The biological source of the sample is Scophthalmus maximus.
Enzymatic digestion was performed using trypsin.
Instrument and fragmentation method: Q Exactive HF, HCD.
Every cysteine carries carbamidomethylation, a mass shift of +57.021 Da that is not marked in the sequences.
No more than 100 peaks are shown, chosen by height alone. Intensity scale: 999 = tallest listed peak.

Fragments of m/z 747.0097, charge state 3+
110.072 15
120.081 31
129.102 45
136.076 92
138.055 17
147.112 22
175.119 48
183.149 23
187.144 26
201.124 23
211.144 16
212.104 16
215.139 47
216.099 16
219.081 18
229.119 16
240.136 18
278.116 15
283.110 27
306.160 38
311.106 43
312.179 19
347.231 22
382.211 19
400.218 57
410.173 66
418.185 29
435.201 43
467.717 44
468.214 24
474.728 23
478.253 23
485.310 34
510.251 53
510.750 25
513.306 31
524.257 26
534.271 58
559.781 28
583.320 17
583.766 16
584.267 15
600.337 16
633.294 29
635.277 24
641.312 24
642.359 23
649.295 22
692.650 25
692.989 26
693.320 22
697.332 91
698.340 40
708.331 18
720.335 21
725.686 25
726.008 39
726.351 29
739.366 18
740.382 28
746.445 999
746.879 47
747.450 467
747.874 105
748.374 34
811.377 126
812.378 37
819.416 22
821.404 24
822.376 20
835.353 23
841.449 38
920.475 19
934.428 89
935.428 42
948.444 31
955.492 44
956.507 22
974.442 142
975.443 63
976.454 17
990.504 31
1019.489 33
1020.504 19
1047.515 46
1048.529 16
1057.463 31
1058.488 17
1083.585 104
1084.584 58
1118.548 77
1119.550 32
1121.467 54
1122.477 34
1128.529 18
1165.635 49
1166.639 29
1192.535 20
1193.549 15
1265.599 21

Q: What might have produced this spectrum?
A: VPDDHAIADLAM[Oxidation]YNYVEMR, 99%

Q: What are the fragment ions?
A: 110.072 is Imm-H, 136.076 is Imm-Y, 175.119 is y1, 306.160 is y2, 435.201 is y3, 467.717 is b9(2+), 468.214 is b9(2+) 13C, 524.257 is b10(2+), 534.271 is y4, 559.781 is b11(2+), 633.294 is b12(2+), 635.277 is b6, 649.295 is int. PDDHAI, 697.332 is y5, 698.340 is y5 13C, 811.377 is y6, 812.378 is y6 13C, 934.428 is b9, 935.428 is b9 13C, 974.442 is y7, 975.443 is y7 13C, 976.454 is y7 13C2, 1047.515 is b10, 1118.548 is b11, 1119.550 is b11 13C, 1121.467 is y8, 1122.477 is y8 13C, 1192.535 is y9, 1265.599 is b12

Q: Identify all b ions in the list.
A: b6, b9, b10, b11 and b12.

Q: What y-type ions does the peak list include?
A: y1, y2, y3, y4, y5, y6, y7, y8 and y9.